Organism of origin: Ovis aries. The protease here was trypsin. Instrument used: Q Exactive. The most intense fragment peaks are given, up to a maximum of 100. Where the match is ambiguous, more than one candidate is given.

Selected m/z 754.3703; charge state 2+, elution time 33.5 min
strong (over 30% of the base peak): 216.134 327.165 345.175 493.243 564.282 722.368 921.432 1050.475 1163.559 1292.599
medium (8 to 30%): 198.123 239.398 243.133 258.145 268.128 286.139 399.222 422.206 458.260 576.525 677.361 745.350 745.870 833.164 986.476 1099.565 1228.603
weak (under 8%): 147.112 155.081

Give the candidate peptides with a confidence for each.
SKQ(+0.98)LEDELAAM(+15.99)QK
Estimated probability: 0.99

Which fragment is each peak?
y1: 147.112
y3: 422.206
y4: 493.243
y5: 564.282
y6: 677.361
y8: 921.432
y9: 1050.475
y10: 1163.559
y11: 1292.599
b2: 216.134
b3: 345.175
b4: 458.260
y2-17: 258.145
y9-64: 986.476
y10-64: 1099.565
y11-64: 1228.603
b2-18: 198.123
b3-18: 327.165
precursor-64(2+): 722.368
int(Q(+0.98)L): 243.133